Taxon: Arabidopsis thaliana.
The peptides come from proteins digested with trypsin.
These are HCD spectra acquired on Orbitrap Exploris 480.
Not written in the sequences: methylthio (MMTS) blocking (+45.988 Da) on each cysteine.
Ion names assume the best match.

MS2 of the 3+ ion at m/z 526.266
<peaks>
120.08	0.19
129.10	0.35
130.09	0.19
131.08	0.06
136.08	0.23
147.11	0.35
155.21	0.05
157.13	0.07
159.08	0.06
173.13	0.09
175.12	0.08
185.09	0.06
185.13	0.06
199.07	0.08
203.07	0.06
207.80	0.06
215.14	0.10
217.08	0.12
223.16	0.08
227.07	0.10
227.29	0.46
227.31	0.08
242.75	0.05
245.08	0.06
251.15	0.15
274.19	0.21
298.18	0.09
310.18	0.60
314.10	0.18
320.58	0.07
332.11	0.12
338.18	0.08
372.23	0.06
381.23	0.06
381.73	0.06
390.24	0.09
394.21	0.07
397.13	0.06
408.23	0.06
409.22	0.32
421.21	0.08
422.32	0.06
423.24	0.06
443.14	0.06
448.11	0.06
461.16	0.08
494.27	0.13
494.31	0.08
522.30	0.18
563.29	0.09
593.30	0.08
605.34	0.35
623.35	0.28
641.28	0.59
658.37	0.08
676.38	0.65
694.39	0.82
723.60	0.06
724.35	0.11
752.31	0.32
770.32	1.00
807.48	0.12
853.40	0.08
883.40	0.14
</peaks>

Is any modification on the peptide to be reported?
No modification to report.

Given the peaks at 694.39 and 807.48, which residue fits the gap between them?
The observed gap, 113.09, agrees with the residue mass of leucine or isoleucine (L/I), 113.08.

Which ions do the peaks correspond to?
147.11 (y1+ +K), 310.18 (y2+ +Y), 641.28 (y5+ +DSE), 770.32 (y6+ +E), 883.40 (y7+ +I), 159.08 (b2+ +AS), 409.22 (b4+ +LH), 522.30 (b5+ +L), 623.35 (b6+ +T), 694.39 (b7+ +A), 807.48 (b8+ +I), 129.10 (y1-H2O+), 130.09 (y1-NH3+), 421.21 (y3-H2O+), 752.31 (y6-H2O+), 605.34 (b6-H2O+), 676.38 (b7-H2O+), 131.08 (a2+), 381.23 (a4+), 494.31 (a5+), 157.13 (int. AI-CO), 185.13 (int. AI), 199.07 (int. SE-H2O), 203.07 (int. DS), 215.14 (int. LT), 217.08 (int. SE), 223.16 (int. LH-CO), 227.07 (int. ED-H2O), 245.08 (int. ED), 251.15 (int. LH), 314.10 (int. EDS-H2O), 332.11 (int. EDS), 338.18 (int. SLH), 423.24 (int. HLTA), 461.16 (int. EDSE), 136.08 (immonium Y)

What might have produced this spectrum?
ASLHLTAIEDSEYK (prob. 0.99)

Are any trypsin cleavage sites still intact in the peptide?
None were missed.

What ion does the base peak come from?
Peak m/z 770.32 -> y6+: the last 6 residues (EDSEYK), charge 1+.

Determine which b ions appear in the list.
b2, b4, b5, b6, b7 and b8.

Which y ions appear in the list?
y1, y2, y5, y6 and y7.